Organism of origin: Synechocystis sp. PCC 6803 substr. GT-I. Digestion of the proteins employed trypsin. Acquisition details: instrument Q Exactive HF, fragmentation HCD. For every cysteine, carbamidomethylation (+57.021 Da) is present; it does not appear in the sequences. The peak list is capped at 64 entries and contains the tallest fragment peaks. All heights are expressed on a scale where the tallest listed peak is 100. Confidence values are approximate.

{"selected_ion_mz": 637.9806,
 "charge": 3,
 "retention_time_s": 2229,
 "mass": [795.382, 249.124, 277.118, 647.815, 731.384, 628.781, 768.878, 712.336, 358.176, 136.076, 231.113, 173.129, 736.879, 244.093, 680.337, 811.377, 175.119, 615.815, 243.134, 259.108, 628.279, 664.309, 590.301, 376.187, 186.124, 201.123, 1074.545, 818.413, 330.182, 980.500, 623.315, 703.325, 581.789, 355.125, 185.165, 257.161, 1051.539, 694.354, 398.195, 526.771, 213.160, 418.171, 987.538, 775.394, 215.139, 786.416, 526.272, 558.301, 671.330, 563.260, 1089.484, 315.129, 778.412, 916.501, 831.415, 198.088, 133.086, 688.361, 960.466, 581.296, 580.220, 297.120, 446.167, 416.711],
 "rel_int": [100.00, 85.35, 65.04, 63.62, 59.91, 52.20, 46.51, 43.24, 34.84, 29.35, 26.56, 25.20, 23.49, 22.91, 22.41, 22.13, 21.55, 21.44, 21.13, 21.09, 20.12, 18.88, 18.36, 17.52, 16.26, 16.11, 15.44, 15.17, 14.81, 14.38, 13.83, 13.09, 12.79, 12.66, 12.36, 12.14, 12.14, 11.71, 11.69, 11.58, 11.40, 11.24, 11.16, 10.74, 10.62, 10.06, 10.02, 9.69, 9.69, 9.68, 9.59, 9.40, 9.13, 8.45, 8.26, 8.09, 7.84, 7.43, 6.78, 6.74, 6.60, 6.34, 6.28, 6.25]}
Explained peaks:
ion	m/z
y7	795.382
a2	249.124
b2	277.118
y12²⁺	647.815
y7-CH4SO	731.384
y14²⁺	768.878
y13²⁺	712.336
b3-H2O	358.176
y14-CH4SO²⁺	736.879
internal N(deam)Q	244.093
y13-CH4SO²⁺	680.337
y1	175.119
y12-CH4SO²⁺	615.815
internal LE	243.134
b2-H2O	259.108
y11²⁺	590.301
b3	376.187
internal GK	186.124
y15²⁺	818.413
y9	980.500
y13-H2O²⁺	703.325
y11-NH3²⁺	581.789
internal VL-CO	185.165
internal AGK	257.161
y10	1051.539
y7²⁺	398.195
y10²⁺+i	526.771
internal VL	213.160
y10-CH4SO	987.538
internal LE-CO	215.139
y15-CH4SO²⁺	786.416
y10²⁺	526.272
y11-CH4SO²⁺	558.301
internal N(deam)QA	315.129
y9-CH4SO	916.501
y11-H2O²⁺	581.296
Candidate: EFVLEN(deam)QAGKPGFTAM(ox)R (0.95)
Chemical formula: C84H130N22O27S
Theoretical neutral mass: 1910.9196 Da
Mass error: +0.2 ppm
Intensity explained: 69%
Protein: Ketol-acid reductoisomerase (NADP(+)) (ilvC, P29107)
Protein's organism: Synechocystis sp.